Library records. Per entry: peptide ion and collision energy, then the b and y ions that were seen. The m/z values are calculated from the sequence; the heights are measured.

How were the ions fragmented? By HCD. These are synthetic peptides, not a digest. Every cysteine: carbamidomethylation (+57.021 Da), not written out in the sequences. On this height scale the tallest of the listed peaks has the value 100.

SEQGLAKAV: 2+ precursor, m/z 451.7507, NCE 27
mz:118.086 int:29 "y1"
mz:189.123 int:30 "y2"
mz:217.082 int:100 "b2"
mz:251.173 int:4 "y5^2"
mz:279.684 int:1 "y6^2"
mz:317.218 int:48 "y3"
mz:343.713 int:21 "y7^2"
mz:345.140 int:16 "b3"
mz:357.693 int:3 "b7^2"
mz:388.255 int:50 "y4"
mz:393.211 int:1 "b8^2"
mz:402.162 int:13 "b4"
mz:408.235 int:2 "y8^2"
mz:501.340 int:14 "y5"
mz:515.246 int:7 "b5"
mz:558.361 int:86 "y6"
mz:586.283 int:9 "b6"
mz:686.420 int:42 "y7"
mz:714.378 int:4 "b7"
mz:785.415 int:17 "b8"
mz:815.462 int:2 "y8"

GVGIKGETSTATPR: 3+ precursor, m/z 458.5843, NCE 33
mz:157.097 int:51 "b2"
mz:175.119 int:22 "y1"
mz:214.119 int:15 "b3"
mz:272.172 int:46 "y2"
mz:327.203 int:11 "b4"
mz:373.219 int:67 "y3"
mz:444.257 int:100 "y4"
mz:455.298 int:3 "b5"
mz:512.319 int:2 "b6"
mz:524.275 int:62 "y10^2"
mz:545.304 int:88 "y5"
mz:580.817 int:3 "y11^2"
mz:600.317 int:8 "b13^2"
mz:609.328 int:35 "y12^2"
mz:632.336 int:39 "y6"
mz:641.362 int:24 "b7"
mz:733.384 int:18 "y7"
mz:742.409 int:17 "b8"
mz:829.441 int:7 "b9"
mz:862.427 int:8 "y8"
mz:919.448 int:58 "y9"
mz:930.489 int:3 "b10"
mz:1047.543 int:10 "y10"

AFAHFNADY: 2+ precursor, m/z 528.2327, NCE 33
mz:182.081 int:100 "y1"
mz:219.113 int:8 "b2"
mz:297.108 int:23 "y2"
mz:344.664 int:4 "b6^2"
mz:427.209 int:35 "b4"
mz:437.696 int:2 "b8^2"
mz:574.277 int:22 "b5"
mz:688.320 int:37 "b6"
mz:759.357 int:23 "b7"
mz:837.353 int:4 "y7"
mz:874.384 int:42 "b8"

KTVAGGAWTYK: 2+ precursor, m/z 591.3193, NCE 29
mz:147.113 int:16 "y1"
mz:230.150 int:18 "b2"
mz:310.176 int:20 "y2"
mz:329.218 int:9 "b3"
mz:400.255 int:11 "b4"
mz:411.224 int:15 "y3"
mz:436.735 int:1 "b9^2"
mz:457.277 int:2 "b5"
mz:514.298 int:2 "b6"
mz:585.336 int:6 "b7"
mz:597.303 int:11 "y4"
mz:668.340 int:3 "y5"
mz:725.362 int:12 "y6"
mz:771.415 int:7 "b8"
mz:782.383 int:58 "y7"
mz:853.420 int:88 "y8"
mz:872.462 int:17 "b9"
mz:952.489 int:100 "y9"
mz:1035.526 int:23 "b10"
mz:1053.536 int:94 "y10"